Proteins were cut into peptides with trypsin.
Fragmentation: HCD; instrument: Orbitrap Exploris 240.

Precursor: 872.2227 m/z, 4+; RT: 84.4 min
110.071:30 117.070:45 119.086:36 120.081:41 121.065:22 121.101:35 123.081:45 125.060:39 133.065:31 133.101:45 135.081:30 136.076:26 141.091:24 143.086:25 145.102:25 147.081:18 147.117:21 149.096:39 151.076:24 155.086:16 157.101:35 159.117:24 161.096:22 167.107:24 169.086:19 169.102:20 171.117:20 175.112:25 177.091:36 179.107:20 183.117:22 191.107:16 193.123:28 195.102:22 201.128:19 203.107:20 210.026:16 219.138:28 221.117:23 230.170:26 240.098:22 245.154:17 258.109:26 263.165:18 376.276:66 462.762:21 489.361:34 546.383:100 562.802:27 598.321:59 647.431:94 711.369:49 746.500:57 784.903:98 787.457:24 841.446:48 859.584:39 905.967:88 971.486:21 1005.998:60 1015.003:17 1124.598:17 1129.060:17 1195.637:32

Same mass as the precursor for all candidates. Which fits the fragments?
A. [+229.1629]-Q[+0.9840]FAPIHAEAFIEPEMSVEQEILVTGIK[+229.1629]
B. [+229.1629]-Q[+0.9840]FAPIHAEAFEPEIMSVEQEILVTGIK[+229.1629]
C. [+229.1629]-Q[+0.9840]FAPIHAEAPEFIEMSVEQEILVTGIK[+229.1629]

C; [+229.1629]-Q[+0.9840]FAPIHAEAPEFIEMSVEQEILVTGIK[+229.1629]. Matches among the b and y ions: 17 for A, 17 for B and 19 for C.

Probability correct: 0.98
Ion assignments:
- 376.276: y1 +K[+229.1629]
- 489.361: y2 +I
- 546.383: y3 +G
- 647.431: y4 +T
- 746.500: y5 +V
- 859.584: y6 +L
- 787.457: b5
- 462.762: b6++ +H
- 1124.598: b8 +AE
- 562.802: b8++
- 1195.637: b9 +A
- 598.321: b9++
- 711.369: b11++ +PE
- 784.903: b12++ +F
- 841.446: b13++ +I
- 905.967: b14++ +E
- 971.486: b15++ +M
- 1015.003: b16++ +S
- 1129.060: b18++ +VE
- 1005.998: b16-H2O++
- 240.098: int(EQ-H2O)
- 258.109: int(EQ)
- 110.071: immonium H
- 120.081: immonium F
- 230.170: cleaved tag